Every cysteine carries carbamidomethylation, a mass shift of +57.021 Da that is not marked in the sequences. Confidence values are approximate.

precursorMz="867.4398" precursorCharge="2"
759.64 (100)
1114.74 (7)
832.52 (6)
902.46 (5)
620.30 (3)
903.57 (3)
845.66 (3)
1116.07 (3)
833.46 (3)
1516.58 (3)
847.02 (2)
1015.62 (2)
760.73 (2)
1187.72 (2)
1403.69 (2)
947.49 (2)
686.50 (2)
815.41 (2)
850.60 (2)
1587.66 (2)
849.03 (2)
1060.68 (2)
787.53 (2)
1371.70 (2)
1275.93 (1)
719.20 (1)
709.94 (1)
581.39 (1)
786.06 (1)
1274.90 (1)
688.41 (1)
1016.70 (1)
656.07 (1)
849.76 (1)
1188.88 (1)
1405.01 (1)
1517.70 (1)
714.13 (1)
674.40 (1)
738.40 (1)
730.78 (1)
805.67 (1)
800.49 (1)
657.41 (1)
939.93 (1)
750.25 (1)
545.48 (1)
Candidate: TDTRAEIDLVCELAK (confidence 0.99)
Mass error: -0.9 ppm; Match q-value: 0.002; Protein's organism: Mus musculus; Measured neutral mass: 1732.865 Da; Stretches of unproven order: T1-D2, T3-I7, C11-E12, A14-K15
Fragment annotation:
759.64 (100) y13++
1114.74 (7) b10
832.52 (6) y7
902.46 (5) b8
620.30 (3) y5
903.57 (3) b8 M+1
845.66 (3) none
1116.07 (3) none
833.46 (3) y7 M+1
1516.58 (3) b13
847.02 (2) none
1015.62 (2) b9
760.73 (2) none
1187.72 (2) none
1403.69 (2) b12
947.49 (2) y8
686.50 (2) none
815.41 (2) none
850.60 (2) none
1587.66 (2) none
849.03 (2) none
1060.68 (2) none
787.53 (2) none
1371.70 (2) none
1275.93 (1) none
719.20 (1) none
709.94 (1) none
581.39 (1) none
786.06 (1) none
1274.90 (1) none
688.41 (1) none
1016.70 (1) b9 M+1
656.07 (1) none
849.76 (1) none
1188.88 (1) none
1405.01 (1) none
1517.70 (1) b13 M+1
714.13 (1) none
674.40 (1) none
738.40 (1) none
730.78 (1) none
805.67 (1) none
800.49 (1) none
657.41 (1) none
939.93 (1) none
750.25 (1) none
545.48 (1) none

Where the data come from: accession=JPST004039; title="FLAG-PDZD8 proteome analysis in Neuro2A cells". The specimen is from Mus musculus. Experimental condition: strain: Neuro2A; material: cells; extract: anti-FLAG immunoprecipitate. Proteins were proteolysed with trypsin. Spectrometer: LTQ Orbitrap. Fragment masses are of low resolution, good to about 0.5 m/z.